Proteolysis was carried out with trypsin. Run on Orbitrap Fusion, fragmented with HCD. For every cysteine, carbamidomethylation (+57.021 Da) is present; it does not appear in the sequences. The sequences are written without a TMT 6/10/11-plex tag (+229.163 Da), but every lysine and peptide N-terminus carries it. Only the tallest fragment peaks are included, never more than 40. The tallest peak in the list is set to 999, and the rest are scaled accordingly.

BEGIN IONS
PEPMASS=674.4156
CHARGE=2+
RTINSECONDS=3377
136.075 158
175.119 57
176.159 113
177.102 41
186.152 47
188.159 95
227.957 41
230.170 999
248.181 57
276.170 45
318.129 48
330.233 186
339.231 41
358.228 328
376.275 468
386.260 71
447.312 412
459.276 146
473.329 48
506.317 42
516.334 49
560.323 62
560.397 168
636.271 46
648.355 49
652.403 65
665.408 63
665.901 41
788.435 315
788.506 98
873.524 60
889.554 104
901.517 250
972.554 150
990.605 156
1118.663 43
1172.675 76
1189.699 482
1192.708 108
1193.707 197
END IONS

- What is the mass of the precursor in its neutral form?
  Subtract 1.00728 from the m/z and multiply the result by 2: 1346.817 Da.

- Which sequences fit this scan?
  QTTDLLAK
Certainty: very strong
Close rivals: none found

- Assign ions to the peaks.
  - y1, 376.275
- y2, 447.312
- y3, 560.397
- y5, 788.506
- y6, 889.554
- y7, 990.605
- b1, 358.228
- b2, 459.276
- b3, 560.323
- b5, 788.435
- b6, 901.517
- b7, 972.554
- a1, 330.233
- a6, 873.524
- precursor-H2O++, 665.408
- precursor-NH3++, 665.901
- int. TTD, 318.129
- whole tag, 230.170